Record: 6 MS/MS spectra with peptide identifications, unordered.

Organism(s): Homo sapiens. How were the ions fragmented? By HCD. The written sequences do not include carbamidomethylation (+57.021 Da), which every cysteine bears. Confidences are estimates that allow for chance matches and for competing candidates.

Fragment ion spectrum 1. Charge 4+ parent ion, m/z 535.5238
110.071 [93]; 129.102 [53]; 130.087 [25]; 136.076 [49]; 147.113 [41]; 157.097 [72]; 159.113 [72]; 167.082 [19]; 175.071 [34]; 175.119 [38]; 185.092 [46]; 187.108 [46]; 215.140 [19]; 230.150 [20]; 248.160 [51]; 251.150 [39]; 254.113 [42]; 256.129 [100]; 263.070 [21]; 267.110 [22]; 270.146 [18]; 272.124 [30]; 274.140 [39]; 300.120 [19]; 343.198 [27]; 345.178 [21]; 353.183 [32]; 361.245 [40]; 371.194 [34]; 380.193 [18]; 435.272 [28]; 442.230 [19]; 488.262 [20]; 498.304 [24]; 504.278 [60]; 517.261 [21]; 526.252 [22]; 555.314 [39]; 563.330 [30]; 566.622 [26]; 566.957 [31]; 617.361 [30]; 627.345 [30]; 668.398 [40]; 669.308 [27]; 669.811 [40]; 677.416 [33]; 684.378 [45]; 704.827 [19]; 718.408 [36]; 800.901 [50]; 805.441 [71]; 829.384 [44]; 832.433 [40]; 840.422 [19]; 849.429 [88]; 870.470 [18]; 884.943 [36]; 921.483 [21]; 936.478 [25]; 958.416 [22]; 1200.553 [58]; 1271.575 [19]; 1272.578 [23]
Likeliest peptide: PSSVAPSFRPEDELEHLTK - 99%
Elemental formula: C94H147N25O32
Calculated monoisotopic mass: 2138.0644 Da
Explained intensity: 49%
Source protein: Lipoma-preferred partner (LPP, Q93052)
Protein positions: 380-398
Residues whose order the peaks leave open: P1-S2, S7-L14
Annotated peaks:
147.113: y1 +K
248.160: y2 +T
361.245: y3 +L
498.304: y4 +H
627.345: y5 +E
800.901: y13^2
849.429: y14^2 +P
566.622: y14^3
884.943: y15^2 +A
185.092: b2 +PS
272.124: b3 +S
371.194: b4 +V
442.230: b5 +A
129.102: y1-18
130.087: y1-17
230.150: y2-18
840.422: y14-18^2
167.082: b2-18
254.113: b3-18
353.183: b4-18
157.097: a2
343.198: a4
256.129: internal APS
274.140: internal SSV
345.178: internal SSVA
380.193: internal LEH
488.262: internal PSFR
110.071: immonium H
566.957: y14^3 isotope

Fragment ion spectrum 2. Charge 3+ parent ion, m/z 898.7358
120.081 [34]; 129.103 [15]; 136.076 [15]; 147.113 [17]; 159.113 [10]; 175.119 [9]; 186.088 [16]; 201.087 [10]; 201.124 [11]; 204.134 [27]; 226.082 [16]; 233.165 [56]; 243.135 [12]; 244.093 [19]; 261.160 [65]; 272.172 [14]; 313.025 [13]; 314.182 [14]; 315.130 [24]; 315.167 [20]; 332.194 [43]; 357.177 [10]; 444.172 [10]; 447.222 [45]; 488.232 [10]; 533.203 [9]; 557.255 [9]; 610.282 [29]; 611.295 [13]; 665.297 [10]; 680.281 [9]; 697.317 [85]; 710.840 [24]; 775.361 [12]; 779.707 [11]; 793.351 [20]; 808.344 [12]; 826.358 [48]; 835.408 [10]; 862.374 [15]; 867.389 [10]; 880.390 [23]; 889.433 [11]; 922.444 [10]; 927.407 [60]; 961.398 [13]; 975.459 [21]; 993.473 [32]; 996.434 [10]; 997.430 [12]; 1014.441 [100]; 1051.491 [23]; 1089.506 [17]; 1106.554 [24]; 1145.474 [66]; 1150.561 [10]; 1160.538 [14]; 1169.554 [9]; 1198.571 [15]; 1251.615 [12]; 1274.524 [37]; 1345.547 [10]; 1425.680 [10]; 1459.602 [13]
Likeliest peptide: LFASDMQSLIENAEMSTESYDQGK - 99%
Elemental formula: C113H176N28O44S2
Calculated monoisotopic mass: 2693.1837 Da
Explained intensity: 78%
Source protein: Nucleolar GTP-binding protein 2 (GNL2, Q13823)
Protein positions: 155-178
Residues whose order the peaks leave open: L1-F2, S4-M6, D21-Q22
Annotated peaks:
147.113: y1 +K
204.134: y2 +G
447.222: y4 +DQ
610.282: y5 +Y
697.317: y6 +S
826.358: y7 +E
927.407: y8 +T
1014.441: y9 +S
1145.474: y10 +M
1274.524: y11 +E
1345.547: y12 +A
1459.602: y13 +N
261.160: b2 +LF
332.194: b3 +A
665.297: b6 +SDM
793.351: b7 +Q
880.390: b8 +S
993.473: b9 +L
1106.554: b10 +I
129.103: y1-18
315.167: y3-17
680.281: y6-17
808.344: y7-18
996.434: y9-18
314.182: b3-18
862.374: b8-18
975.459: b9-18
233.165: a2
186.088: internal NA
201.087: internal AE
201.124: internal SL
226.082: internal EN-18
243.135: internal IE
244.093: internal EN
315.130: internal ENA
357.177: internal IEN
444.172: internal ENAE
120.081: immonium F
136.076: immonium Y

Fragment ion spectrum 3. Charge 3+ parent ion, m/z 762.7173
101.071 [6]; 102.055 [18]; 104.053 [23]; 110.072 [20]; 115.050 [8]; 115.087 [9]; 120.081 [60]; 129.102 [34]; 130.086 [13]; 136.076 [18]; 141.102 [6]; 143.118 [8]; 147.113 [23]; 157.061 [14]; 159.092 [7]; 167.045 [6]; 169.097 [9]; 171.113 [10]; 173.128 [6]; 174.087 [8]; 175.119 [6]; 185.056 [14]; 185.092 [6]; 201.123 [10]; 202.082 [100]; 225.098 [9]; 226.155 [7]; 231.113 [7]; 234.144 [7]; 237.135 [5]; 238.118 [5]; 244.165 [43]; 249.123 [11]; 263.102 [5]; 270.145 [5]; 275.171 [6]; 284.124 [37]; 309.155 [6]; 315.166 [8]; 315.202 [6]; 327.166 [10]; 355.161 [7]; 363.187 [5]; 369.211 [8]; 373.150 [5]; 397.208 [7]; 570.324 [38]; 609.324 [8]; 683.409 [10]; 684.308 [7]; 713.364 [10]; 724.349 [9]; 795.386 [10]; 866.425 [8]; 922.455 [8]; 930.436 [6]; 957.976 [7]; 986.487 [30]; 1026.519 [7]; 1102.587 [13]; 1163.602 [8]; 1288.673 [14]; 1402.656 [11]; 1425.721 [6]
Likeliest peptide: SNIGSNYVYWYQQLPGTAPK - 90%
Elemental formula: C106H152N26O31
Calculated monoisotopic mass: 2285.1117 Da
Explained intensity: 54%
Source protein: Immunoglobulin lambda variable 1-47 (IGLV1-47, P01700)
Protein positions: 46-65
Residues whose order the peaks leave open: S1-N2, S5-Y9, Y11-Q13, P15-T17
Annotated peaks:
147.113: y1 +K
244.165: y2 +P
315.202: y3 +A
570.324: y6 +PGT
683.409: y7 +L
1102.587: y10 +YQQ
1288.673: y11 +W
957.976: y16^2
986.487: y17^2 +G
202.082: b2 +SN
315.166: b3 +I
129.102: y1-18
130.086: y1-17
226.155: y2-18
185.056: b2-17
355.161: b4-17
174.087: a2
141.102: internal AP-28
143.118: internal IG-28
169.097: internal AP
171.113: internal IG
270.145: internal TAP
327.166: internal PGTA
369.211: internal LPGT
101.071: immonium Q
136.076: immonium Y
159.092: immonium W

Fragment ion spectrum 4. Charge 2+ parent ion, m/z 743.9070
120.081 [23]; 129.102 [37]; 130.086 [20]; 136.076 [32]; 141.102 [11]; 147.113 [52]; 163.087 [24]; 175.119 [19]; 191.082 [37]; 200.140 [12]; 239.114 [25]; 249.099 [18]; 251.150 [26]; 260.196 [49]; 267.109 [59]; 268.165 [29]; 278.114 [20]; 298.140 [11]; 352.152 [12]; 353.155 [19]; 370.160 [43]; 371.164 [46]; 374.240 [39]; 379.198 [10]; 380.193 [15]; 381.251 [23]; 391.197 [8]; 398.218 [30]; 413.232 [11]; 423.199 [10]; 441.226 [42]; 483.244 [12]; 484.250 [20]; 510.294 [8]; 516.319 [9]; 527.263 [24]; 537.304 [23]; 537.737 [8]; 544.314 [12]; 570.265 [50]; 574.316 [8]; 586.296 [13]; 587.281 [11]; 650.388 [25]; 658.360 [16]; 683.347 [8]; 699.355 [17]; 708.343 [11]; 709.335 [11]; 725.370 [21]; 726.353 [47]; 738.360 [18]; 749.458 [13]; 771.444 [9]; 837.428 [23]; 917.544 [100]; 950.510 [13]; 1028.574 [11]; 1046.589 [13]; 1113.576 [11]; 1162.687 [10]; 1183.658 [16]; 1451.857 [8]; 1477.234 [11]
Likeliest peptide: (carb)-FLHEPAVLYNLK - 99%
Elemental formula: C71H107N17O18
Calculated monoisotopic mass: 1485.7980 Da
Explained intensity: 66%
Source protein: Myosin-7 (MYH7, P12883)
Protein positions: 95-106
Residues whose order the peaks leave open: P5-A6
Annotated peaks:
147.113: y1 +K
260.196: y2 +L
374.240: y3 +N
537.304: y4 +Y
650.388: y5 +L
749.458: y6 +V
917.544: y8 +PA
1046.589: y9 +E
1183.658: y10 +H
191.082: b1 +(carb)-F
441.226: b3 +LH
570.265: b4 +E
738.360: b6 +PA
837.428: b7 +V
950.510: b8 +L
1113.576: b9 +Y
129.102: y1-18
130.086: y1-17
1028.574: y9-18
163.087: a1
413.232: a3
239.114: internal HE-28
249.099: internal HE-18
251.150: internal LH
267.109: internal HE
268.165: internal PAV
278.114: internal YN
298.140: internal EPA
380.193: internal LHE
381.251: internal PAVL
391.197: internal LYN
544.314: internal PAVLY
658.360: internal PAVLYN
120.081: immonium F
136.076: immonium Y

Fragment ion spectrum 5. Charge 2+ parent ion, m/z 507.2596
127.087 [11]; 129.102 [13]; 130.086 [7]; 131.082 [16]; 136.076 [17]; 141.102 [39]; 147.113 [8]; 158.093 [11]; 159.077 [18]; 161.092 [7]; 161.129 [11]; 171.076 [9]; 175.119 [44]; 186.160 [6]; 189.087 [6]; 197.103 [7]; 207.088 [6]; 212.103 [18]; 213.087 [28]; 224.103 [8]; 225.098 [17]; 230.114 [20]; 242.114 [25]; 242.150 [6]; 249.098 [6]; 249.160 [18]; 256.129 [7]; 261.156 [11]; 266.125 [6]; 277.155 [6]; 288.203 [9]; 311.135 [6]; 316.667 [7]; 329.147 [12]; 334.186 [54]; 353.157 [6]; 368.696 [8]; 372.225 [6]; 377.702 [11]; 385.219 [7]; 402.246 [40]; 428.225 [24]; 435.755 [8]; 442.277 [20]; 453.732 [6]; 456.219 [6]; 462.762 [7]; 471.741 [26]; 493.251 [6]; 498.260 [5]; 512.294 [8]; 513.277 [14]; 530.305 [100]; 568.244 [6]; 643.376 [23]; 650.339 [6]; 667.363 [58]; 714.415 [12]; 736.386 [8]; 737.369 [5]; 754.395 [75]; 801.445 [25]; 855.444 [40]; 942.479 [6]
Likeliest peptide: ASTSHQNLR - 99%
Elemental formula: C40H68N16O15
Calculated monoisotopic mass: 1012.5050 Da
Explained intensity: 66%
Source protein: Fibronectin type III and SPRY domain-containing protein 1 (FSD1, Q9BTV5)
Protein positions: 274-282
Residues whose order the peaks leave open: none
Annotated peaks:
175.119: y1 +R
288.203: y2 +L
402.246: y3 +N
530.305: y4 +Q
667.363: y5 +H
334.186: y5^2
754.395: y6 +S
377.702: y6^2
855.444: y7 +T
428.225: y7^2
942.479: y8 +S
471.741: y8^2
159.077: b2 +AS
158.093: y1-17
385.219: y3-17
512.294: y4-18
513.277: y4-17
650.339: y5-17
736.386: y6-18
737.369: y6-17
368.696: y6-18^2
242.114: b3-18
329.147: b4-18
131.082: a2
498.260: p-18^2
161.092: internal ST-28
171.076: internal ST-18
189.087: internal ST
197.103: internal SH-28
207.088: internal SH-18
225.098: internal SH
266.125: internal HQ
353.157: internal SHQ
493.251: internal HQNL

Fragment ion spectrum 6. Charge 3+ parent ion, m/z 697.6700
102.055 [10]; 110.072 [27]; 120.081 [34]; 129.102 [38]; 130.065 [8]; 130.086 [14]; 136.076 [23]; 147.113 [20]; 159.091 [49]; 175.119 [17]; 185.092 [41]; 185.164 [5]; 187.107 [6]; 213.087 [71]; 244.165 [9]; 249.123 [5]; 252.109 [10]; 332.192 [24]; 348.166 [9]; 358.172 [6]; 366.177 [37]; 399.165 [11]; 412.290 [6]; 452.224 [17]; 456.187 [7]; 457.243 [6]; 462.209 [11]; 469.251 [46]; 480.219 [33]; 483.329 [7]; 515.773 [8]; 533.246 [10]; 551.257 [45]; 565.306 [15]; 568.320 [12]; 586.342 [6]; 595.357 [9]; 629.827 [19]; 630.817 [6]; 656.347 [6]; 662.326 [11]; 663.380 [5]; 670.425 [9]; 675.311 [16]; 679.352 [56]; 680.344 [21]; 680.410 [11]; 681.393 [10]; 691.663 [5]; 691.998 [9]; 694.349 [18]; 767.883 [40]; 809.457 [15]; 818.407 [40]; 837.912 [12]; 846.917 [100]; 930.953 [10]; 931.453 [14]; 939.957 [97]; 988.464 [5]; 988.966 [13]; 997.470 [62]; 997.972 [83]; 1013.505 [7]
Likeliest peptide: PDWGTFEEVSGNVSPGTRR - 99%
Elemental formula: C90H135N27O31
Calculated monoisotopic mass: 2089.9817 Da
Explained intensity: 58%
Source protein: Fibrinogen alpha chain (FGA, P02671)
Protein positions: 408-426
Residues whose order the peaks leave open: S10-S14, P15-R18
Annotated peaks:
175.119: y1 +R
586.342: y5
515.773: y10^2
565.306: y11^2 +V
629.827: y12^2 +E
694.349: y13^2 +E
767.883: y14^2 +F
818.407: y15^2 +T
846.917: y16^2 +G
939.957: y17^2 +W
997.470: y18^2 +D
213.087: b2 +PD
399.165: b3 +W
456.187: b4 +G
656.347: y6-17
1013.505: y10-17
837.912: y16-18^2
930.953: y17-18^2
988.464: y18-18^2
988.966: y18-17^2
185.092: a2
691.663: p-18^3
691.998: p-17^3
187.107: internal VS
249.123: internal TF
358.172: internal VSGN
102.055: immonium E
120.081: immonium F
159.091: immonium W
931.453: y17-18^2 isotope
997.972: y18^2 isotope